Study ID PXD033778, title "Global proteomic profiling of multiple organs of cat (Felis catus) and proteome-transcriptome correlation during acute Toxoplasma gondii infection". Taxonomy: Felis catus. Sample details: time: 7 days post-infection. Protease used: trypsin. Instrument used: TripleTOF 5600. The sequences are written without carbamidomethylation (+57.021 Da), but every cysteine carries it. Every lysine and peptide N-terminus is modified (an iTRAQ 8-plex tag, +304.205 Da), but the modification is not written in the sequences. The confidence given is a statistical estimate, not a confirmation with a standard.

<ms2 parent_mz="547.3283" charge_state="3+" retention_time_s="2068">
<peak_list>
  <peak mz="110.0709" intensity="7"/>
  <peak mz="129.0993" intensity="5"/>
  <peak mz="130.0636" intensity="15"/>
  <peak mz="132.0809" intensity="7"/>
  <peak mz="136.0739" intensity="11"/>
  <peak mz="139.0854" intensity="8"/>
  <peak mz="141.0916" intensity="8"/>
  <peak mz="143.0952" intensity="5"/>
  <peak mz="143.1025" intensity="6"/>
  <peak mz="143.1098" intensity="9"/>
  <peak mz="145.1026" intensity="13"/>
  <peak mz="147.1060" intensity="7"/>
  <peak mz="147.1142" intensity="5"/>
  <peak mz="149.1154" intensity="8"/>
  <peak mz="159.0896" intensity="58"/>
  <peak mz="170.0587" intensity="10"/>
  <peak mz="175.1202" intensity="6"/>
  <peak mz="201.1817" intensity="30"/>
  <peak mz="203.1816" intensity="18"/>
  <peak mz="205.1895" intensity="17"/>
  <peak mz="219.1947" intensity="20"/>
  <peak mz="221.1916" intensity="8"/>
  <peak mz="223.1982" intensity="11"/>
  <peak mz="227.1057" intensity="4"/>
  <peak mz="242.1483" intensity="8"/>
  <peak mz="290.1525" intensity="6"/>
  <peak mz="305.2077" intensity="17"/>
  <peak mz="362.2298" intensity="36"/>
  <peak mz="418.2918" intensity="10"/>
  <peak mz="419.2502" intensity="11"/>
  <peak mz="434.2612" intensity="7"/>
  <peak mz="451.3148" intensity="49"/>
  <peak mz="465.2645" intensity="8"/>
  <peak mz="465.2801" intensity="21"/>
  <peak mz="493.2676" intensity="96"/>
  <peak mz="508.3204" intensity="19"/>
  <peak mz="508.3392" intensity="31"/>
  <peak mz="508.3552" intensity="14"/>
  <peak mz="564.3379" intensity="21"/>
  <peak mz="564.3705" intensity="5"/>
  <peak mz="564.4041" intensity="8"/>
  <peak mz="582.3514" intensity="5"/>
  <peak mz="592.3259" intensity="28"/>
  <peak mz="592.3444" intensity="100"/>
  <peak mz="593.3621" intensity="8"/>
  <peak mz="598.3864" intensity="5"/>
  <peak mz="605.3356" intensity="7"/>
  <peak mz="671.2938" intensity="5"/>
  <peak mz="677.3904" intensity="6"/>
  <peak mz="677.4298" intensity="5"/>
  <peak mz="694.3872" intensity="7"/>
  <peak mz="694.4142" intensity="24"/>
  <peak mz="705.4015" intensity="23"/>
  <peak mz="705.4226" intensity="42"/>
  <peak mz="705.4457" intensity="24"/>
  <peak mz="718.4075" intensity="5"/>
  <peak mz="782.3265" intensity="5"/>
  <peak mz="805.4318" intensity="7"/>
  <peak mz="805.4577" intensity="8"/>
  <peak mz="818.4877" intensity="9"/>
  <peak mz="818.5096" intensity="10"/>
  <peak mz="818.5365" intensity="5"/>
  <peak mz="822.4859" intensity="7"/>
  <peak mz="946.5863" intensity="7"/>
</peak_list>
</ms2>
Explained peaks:
* 451.31 = y1
* 508.34 = y2
* 694.41 = y3
* 822.49 = y4
* 362.23 = b1
* 493.27 = b2
* 592.34 = b3
* 705.42 = b4
* 818.51 = b5
* 946.59 = b6
* 677.39 = y3-17
* 805.46 = y4-17
* 465.28 = a2
* 564.34 = a3
* 677.43 = a4
* 242.15 = int(LQ)
* 159.09 = immonium W
Proposed sequence: GMVILQWGK
Conf.: 99%
Competing matches: none found
Mods: only the fixed ones
Molecular formula: C62[13C]14H126N18[15N]2O17S
Theoretical neutral mass: 1638.9741 Da
Bond coverage: 8 of 8
Source protein: F-box protein 30 (FBXO30, A0ABI7X3H5)